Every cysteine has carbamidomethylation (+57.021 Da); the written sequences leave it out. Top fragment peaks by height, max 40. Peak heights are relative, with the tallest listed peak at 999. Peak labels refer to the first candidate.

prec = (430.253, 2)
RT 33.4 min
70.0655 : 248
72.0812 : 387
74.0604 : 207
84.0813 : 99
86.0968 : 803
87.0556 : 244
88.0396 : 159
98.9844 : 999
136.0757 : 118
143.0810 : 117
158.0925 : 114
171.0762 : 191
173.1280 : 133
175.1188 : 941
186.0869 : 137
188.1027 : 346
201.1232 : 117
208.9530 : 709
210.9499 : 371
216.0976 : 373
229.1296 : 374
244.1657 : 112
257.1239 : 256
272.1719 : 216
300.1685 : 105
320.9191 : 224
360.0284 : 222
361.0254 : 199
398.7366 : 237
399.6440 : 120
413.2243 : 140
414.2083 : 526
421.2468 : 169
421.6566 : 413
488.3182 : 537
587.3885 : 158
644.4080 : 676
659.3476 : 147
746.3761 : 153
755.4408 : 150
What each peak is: y1 at 175.1188, y4 at 488.3182, y5 at 587.3885, y6 at 644.4080, b2 at 216.0976, y1-NH3 at 158.0925, a1 at 87.0556, a2 at 188.1027, parent-H2O^2 at 421.2468, imm(V) at 72.0812, imm(T) at 74.0604, imm(L/I) at 86.0968
Suggested sequence: NTGVSLIR, almost certain, 98%
Mods: none
Molecular formula: C36H66N12O12
Calculated mass: 858.4923 Da
Matched intensity: 41%
Cleavages seen: 4 of 7
Organism: Synechocystis sp.
Neutral mass: 858.491 Da
Cleavage: one end was not made by the enzyme
Order not fixed by the main ion series: N1-T2, S5-I7

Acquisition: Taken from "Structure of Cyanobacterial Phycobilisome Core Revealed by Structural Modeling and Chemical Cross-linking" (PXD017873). Taxon: Synechocystis sp. PCC 6803 substr. GT-S. The sample: treatment: BS3 chemical cross-linking. Peptides were produced with trypsin as the protease. Acquisition was done on Q Exactive HF.